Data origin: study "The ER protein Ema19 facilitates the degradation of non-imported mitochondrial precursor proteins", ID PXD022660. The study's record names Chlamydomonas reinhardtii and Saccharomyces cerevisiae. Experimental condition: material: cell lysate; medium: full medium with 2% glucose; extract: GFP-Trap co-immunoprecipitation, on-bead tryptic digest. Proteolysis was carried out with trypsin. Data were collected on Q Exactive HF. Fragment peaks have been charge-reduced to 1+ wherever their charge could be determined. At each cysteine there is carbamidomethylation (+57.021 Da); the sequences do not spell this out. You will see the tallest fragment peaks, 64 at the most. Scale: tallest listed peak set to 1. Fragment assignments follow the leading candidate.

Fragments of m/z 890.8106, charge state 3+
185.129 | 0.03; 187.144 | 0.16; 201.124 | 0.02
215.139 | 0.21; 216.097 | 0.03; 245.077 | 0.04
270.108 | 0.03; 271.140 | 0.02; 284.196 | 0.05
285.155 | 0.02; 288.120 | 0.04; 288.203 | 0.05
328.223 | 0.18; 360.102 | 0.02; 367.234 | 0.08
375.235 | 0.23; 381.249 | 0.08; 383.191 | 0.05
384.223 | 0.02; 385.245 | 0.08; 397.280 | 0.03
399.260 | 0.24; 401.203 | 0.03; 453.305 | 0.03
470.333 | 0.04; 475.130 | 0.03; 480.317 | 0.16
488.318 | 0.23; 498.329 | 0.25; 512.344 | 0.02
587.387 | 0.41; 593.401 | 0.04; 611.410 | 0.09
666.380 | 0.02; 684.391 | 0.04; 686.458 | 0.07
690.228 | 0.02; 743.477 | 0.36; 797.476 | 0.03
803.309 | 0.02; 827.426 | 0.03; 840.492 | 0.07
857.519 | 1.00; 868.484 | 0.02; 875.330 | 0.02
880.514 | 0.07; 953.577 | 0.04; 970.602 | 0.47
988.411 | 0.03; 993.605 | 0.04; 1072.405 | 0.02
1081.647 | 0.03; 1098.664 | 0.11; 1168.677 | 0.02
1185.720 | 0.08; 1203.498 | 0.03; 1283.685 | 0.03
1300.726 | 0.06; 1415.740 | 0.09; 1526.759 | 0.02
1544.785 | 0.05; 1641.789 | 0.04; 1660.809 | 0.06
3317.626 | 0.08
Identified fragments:
288.203,y2+ +IR
375.235,y3+ +S
488.318,y4+ +L
587.387,y5+ +V
686.458,y6+ +V
743.477,y7+ +G
857.519,y8+ +N
970.602,y9+ +I
1098.664,y10+ +Q
1300.726,y12+ +DS
1415.740,y13+ +D
1544.785,y14+ +E
215.139,b2+ +TL
328.223,b3+ +L
399.260,b4+ +A
498.329,b5+ +V
611.410,b6+ +I
797.476,b8+ +GE
840.492,y8-NH3+
953.577,y9-NH3+
1168.677,y11-NH3+
1283.685,y12-NH3+
381.249,b4-H2O+
480.317,b5-H2O+
593.401,b6-H2O+
880.514,b9-H2O+
993.605,b10-H2O+
187.144,a2+
470.333,a5+
185.129,internal LA
201.124,internal LS
216.097,internal SQ
245.077,internal DE
270.108,internal GET-H2O
271.140,internal NGV
284.196,internal LAV
285.155,internal ING
288.120,internal GET
360.102,internal DED
384.223,internal INGV
397.280,internal LLAV
401.203,internal IGET
475.130,internal DEDD
Peptide call: TLLAVIGETIDEDDSQINGVVLSIR [0.99]
Matched intensity: 87%
Measured neutral mass: 2669.410 Da
Residues the ladder does not order: T1-L2, G7-E8, T9-D11, D14-S15, I24-R25